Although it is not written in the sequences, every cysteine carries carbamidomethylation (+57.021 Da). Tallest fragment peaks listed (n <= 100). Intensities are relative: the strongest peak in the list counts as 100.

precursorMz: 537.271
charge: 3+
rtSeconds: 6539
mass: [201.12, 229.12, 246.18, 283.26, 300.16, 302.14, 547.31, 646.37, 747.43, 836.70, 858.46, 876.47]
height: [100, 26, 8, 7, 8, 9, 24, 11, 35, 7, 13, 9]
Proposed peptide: DLAGETFETVTEAVK
Match confidence: confident, 99%
Runners-up: none close
Modified residues: none | Bonds covered: 7 of 14 | Taxon: Ramazzottius varieornatus | Measured neutral mass: 1608.791 Da | Order not shown by the fragments: D1-L2, G4-F7, T11-A13, V14-K15
Peaks accounted for:
246.18 y2
547.31 y5
646.37 y6
747.43 y7
876.47 y8
229.12 b2
300.16 b3
858.46 y8-H2O
201.12 a2
302.14 int. TEA

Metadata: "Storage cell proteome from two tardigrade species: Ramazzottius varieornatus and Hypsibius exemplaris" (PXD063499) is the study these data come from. Organisms in this study: Ramazzottius varieornatus and Hypsibius exemplaris. Two tardigrade species with different desiccation tolerance were compared by proteomics of their isolated storage cells, aiming to identify protein differences that could explain the tolerance disparity. Storage cells were isolated from starved adult animals of each species. The sample: material: storage cells; treatment: starved 48 h. Proteins were digested with trypsin. MS2 spectra: HCD, acquired on Orbitrap Exploris 480.